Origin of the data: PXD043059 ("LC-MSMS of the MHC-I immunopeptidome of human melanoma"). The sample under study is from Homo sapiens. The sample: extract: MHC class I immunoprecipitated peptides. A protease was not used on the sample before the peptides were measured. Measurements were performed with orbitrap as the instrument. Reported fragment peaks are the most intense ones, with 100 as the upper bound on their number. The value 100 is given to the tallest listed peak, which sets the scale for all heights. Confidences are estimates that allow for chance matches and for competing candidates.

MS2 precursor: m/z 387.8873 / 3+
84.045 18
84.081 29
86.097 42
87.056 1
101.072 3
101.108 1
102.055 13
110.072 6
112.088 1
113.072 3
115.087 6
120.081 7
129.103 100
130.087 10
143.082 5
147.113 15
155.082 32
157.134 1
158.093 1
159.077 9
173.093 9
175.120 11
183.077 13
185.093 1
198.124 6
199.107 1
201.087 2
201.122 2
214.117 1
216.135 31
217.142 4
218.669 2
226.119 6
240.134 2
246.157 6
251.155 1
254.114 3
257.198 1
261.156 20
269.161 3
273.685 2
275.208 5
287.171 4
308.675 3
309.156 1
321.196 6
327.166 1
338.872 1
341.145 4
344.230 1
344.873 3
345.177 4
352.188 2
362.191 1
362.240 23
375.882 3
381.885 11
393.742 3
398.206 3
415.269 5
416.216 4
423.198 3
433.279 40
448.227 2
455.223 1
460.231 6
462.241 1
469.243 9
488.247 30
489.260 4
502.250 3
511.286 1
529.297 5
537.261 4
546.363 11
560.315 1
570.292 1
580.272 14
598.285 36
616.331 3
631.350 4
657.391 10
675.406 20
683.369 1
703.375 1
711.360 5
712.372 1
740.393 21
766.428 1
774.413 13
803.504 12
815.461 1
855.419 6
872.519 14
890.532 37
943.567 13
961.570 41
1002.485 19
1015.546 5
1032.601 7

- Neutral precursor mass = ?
  Taking the proton mass 1.00728 off the m/z and then multiplying by 3 gives 1160.640 Da.

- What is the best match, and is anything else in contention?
  EAASKELASKK
Reliability: 0.99

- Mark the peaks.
  84.045 = immonium E-H2O, 84.081 = immonium K-NH3, 86.097 = immonium L/I, 101.108 = immonium K, 102.055 = a1, 115.087 = internal AA-CO, 129.103 = y1-H2O, 130.087 = y1-NH3, 143.082 = internal AA, 147.113 = y1, 159.077 = internal AS, 173.093 = a2, 183.077 = b2-H2O, 198.124 = internal SK-H2O, 201.087 = b2, 216.135 = internal SK, 217.142 = y4++, 254.114 = b3-H2O, 257.198 = y2-H2O, 269.161 = internal ASK-H2O, 273.685 = y5++, 275.208 = y2, 287.171 = internal ASK, 321.196 = y9+++, 327.166 = internal SKE-H2O, 341.145 = b4-H2O, 344.230 = y3-H2O, 344.873 = y10+++, 345.177 = internal SKE, 362.240 = y3, 381.885 = parent-H2O+++, 393.742 = y7-NH3++, 415.269 = y4-H2O, 416.216 = internal ASKE, 433.279 = y4, 469.243 = b5-H2O, 546.363 = y5, 598.285 = b6-H2O, 657.391 = y6-H2O, 675.406 = y6, 803.504 = y7, 872.519 = y8-H2O, 890.532 = y8, 943.567 = y9-H2O, 961.570 = y9, 1015.546 = b10, 1032.601 = y10